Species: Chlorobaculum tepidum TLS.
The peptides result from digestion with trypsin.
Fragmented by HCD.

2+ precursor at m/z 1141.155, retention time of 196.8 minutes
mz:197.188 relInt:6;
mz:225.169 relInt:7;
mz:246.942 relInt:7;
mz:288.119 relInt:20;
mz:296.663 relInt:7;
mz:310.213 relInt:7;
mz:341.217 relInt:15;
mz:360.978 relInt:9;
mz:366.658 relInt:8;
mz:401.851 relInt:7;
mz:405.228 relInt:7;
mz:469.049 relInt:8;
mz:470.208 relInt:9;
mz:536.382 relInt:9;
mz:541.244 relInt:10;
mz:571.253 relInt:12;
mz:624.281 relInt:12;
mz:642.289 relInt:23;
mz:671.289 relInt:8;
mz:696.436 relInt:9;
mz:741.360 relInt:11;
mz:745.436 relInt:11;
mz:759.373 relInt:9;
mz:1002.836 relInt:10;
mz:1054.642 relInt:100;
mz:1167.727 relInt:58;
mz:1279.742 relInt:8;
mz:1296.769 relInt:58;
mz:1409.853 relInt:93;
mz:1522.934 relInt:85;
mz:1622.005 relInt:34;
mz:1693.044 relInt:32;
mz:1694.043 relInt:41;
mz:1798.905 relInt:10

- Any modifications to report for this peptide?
  No reportable modification.

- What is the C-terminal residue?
  Arginine, symbol R.

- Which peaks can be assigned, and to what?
  y3 405.228 | y6 745.436 | y9 1054.642 | y10 1167.727 | y11 1296.769 | y12 1409.853 | y13 1522.934 | y14 1622.005 | y15 1693.044 | b3 288.119 | b8 759.373 | y11-NH3 1279.742 | b6-H2O 571.253 | b7-H2O 642.289 | b8-H2O 741.360 | PLV internal 310.213 | IIN internal 341.217 | PLVII internal 536.382 | y15 isotope 1694.043

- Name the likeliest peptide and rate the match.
  TEGMGLAVILELPLVIINVMR (confident, 99%)

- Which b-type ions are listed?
  b3 and b8.

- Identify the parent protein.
  Alpha oxoglutarate ferredoxin oxidoreductase, alpha subunit (CT0163, Q8KG07), residues 332 to 352.